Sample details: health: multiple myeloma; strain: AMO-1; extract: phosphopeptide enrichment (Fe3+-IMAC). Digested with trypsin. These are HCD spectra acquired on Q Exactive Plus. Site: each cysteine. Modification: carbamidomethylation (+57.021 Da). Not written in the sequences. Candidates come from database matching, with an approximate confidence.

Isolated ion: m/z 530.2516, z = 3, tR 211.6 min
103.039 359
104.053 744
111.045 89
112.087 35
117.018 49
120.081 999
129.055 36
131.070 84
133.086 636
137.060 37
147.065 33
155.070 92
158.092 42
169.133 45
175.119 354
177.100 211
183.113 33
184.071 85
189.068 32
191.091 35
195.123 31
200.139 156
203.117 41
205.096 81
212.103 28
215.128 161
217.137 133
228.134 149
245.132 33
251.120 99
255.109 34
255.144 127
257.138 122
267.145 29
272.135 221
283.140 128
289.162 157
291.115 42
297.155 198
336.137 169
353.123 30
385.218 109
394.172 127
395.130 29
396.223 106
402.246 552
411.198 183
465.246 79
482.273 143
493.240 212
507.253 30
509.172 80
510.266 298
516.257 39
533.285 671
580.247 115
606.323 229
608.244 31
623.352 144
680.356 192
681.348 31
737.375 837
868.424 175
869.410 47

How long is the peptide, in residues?
14 residues long.

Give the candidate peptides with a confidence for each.
NLS(ph)GGVLMGFMLNR (confidence 99%)

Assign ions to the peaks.
| m/z | ion |
|---|---|
| 104.053 | immonium M |
| 112.087 | immonium R-NH3 |
| 120.081 | immonium F |
| 158.092 | y1-NH3 |
| 175.119 | y1 |
| 189.068 | MG internal |
| 200.139 | a2 |
| 205.096 | GF internal |
| 217.137 | LM-CO internal |
| 228.134 | b2 |
| 245.132 | LM internal |
| 267.145 | y4^2+ |
| 272.135 | y2-NH3 |
| 289.162 | y2 |
| 297.155 | b3-H3PO4 |
| 336.137 | MGF internal |
| 385.218 | y3-NH3 |
| 395.130 | b3 |
| 402.246 | y3 |
| 411.198 | b5-H3PO4 |
| 509.172 | b5 |
| 510.266 | b6-H3PO4 |
| 516.257 | y4-NH3 |
| 533.285 | y4 |
| 580.247 | a6 |
| 608.244 | b6 |
| 623.352 | b7-H3PO4 |
| 680.356 | y5 |
| 737.375 | y6 |
| 868.424 | y7 |

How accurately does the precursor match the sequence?
Against the calculated m/z of 530.2507, the error is +1.7 ppm.

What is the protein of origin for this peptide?
C-myc promoter-binding protein (DENND4A, Q7Z401), residues 1033 to 1046.

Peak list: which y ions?
y1, y2, y3, y4, y5, y6 and y7.